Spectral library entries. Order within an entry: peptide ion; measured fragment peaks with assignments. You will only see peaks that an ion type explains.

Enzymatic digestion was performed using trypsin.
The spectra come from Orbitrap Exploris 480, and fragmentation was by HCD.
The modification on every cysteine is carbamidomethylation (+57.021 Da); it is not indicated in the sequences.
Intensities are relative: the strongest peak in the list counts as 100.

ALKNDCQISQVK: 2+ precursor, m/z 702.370
101.07;4 imm(Q)
129.10;100 y1-H2O
130.09;7 y1-NH3
147.11;19 y1
157.13;19 a2
185.13;7 b2
216.10;4 SQ internal
242.18;5 LK internal
246.18;13 y2
374.24;4 y3
427.27;6 b4
461.27;20 y4
542.29;5 b5
574.36;5 y5
601.79;8 y10-NH3 2+
610.31;59 y10 2+
666.85;11 y11 2+
693.37;23 precursor-H2O 2+
693.86;31 precursor-NH3 2+
830.38;5 b7
862.44;13 y7
926.44;3 b8-NH3
943.47;7 b8
977.47;18 y8
1030.50;4 b9
1073.51;4 y9-H2O
1091.51;53 y9
1158.56;5 b10
1202.59;3 y10-NH3
1219.61;14 y10
1257.63;4 b11
Confidence in the match: 99%

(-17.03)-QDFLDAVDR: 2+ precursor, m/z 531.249
120.08;100 imm(F)
175.12;27 y1
290.15;17 y2
346.14;7 a3
374.13;10 b3
376.19;7 DFL internal
389.21;19 y3
460.25;42 y4
487.22;7 b4
575.28;80 y5
688.36;24 y6
Confidence in the match: 99%

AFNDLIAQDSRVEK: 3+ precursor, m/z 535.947
102.05;3 imm(E)
120.08;100 imm(F)
129.10;20 y1-H2O
130.09;7 y1-NH3
147.11;15 y1
191.12;57 a2
219.11;15 b2
230.08;13 ND internal
258.15;4 y2-H2O
262.12;4 FN internal
276.16;6 y2
343.16;23 NDL internal
377.14;4 FND internal
456.25;4 NDLI internal
466.74;14 y8 2+
523.29;14 y9 2+
579.83;8 y10 2+
618.36;7 y5
637.35;13 y11 2+
685.85;5 y12-NH3 2+
694.36;28 y12 2+
733.38;9 y6
767.90;4 y13 2+
861.44;12 y7
932.48;35 y8
1045.56;11 y9
Confidence in the match: 99%